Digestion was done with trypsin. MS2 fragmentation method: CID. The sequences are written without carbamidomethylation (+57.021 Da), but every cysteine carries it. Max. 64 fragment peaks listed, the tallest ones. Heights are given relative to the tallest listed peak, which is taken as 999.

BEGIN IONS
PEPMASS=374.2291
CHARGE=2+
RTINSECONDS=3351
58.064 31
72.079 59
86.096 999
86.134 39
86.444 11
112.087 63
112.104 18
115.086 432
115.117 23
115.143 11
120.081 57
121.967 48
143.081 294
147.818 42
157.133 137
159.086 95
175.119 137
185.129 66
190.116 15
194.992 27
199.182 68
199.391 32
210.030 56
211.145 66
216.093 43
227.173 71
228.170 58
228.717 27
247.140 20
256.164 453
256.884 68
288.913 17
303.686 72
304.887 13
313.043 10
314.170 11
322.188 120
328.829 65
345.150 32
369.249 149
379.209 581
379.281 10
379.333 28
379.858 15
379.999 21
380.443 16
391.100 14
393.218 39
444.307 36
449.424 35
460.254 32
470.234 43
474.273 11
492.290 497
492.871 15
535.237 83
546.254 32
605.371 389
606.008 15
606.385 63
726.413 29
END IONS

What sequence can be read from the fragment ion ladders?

A neutral mass of 746.444 Da follows from the precursor at m/z 374.2291 with charge 2+.

In the y series, reading runs from the C-terminus and begins at water plus a proton (19.018):
y1 175.119: +156.101 = R
y2 322.188: +147.069 = F
y3 379.209: +57.021 = G
y4 492.290: +113.081 = L/I
y5 605.371: +113.081 = L/I
Going from the last y ion to the whole peptide (MH+): 142.08 = a mass that would fit A + A

b series (read from the N-terminus; start 1.007, a proton):
b2 143.081: +142.074 = a mass that would fit A + A
b3 256.164: +113.083 = L/I
b4 369.249: +113.085 = L/I
End of the b ladder to MH+ - H2O: 360.19 = an unresolved gap

So far the sequence reads (142.074 Da)LLGFR, with masses in place of the unread parts. L = Leu or Ile.

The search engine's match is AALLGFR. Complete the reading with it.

AA accounts for the 142.074 gap (calc. 142.074).
Peptide mass: 746.444 Da (calculated).

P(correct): 99%
Fragment assignments: 86.096 [imm L/I], 379.209 [y3], 492.290 [y4], 256.164 [b3], 115.086 [a2], 605.371 [y5], 143.081 [b2], 369.249 [b4], 157.133 [internal AL-CO], 175.119 [y1], 322.188 [y2], 227.173 [internal LL], 185.129 [internal AL], 112.087 [imm R-NH3], 228.170 [a3], 120.081 [imm F]